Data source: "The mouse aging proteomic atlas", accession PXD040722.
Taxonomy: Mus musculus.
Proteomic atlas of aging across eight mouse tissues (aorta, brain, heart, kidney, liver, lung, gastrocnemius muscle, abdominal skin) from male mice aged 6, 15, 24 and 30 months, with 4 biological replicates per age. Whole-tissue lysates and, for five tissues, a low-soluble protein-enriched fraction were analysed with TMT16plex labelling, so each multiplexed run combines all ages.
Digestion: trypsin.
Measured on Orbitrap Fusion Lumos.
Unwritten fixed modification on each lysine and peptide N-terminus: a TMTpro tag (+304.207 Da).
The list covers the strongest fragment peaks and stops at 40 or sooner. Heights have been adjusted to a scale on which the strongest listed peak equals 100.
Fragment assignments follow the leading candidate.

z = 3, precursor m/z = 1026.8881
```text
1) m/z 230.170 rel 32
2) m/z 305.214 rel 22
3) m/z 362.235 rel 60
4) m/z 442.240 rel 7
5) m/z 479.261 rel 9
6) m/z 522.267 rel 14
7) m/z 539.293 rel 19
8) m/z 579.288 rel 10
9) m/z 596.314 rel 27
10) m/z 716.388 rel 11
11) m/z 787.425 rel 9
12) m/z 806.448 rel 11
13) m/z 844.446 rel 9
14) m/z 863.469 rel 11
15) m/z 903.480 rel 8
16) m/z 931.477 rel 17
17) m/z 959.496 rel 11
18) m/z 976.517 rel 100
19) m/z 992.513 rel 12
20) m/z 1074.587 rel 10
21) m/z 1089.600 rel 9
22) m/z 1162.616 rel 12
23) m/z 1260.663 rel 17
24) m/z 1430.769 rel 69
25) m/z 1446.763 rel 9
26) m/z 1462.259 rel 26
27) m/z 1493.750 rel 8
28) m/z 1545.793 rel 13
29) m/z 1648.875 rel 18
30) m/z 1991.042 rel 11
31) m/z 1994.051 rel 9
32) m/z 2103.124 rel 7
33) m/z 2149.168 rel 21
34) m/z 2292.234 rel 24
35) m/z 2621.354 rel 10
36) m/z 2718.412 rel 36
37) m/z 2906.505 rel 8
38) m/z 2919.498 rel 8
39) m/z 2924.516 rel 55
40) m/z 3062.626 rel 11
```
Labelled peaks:
mz,ion
442.240,y4
539.293,y5 +P
596.314,y6 +G
806.448,y8 +PI
863.469,y9 +G
976.517,y10 +P[Oxidation]
1089.600,y11 +L
1260.663,y13 +NG
1430.769,y15 +GL
1545.793,y16 +D
1074.587,y19^2+ +P[Oxidation]GK
2292.234,y21 +GS
362.235,b1 +G
716.388,b5
787.425,b6 +A
844.446,b7 +G
931.477,b8 +S
1648.875,b12
2103.124,b17
522.267,y5-17
579.288,y6-17
959.496,y10-17
903.480,a8
305.214,intact tag
Hits:
1) GPP[Oxidation]GSAGSP[Oxidation]GKDGLNGLP[Oxidation]GPIGPP[Oxidation]GPR (0.65)
2) anything else (0.35)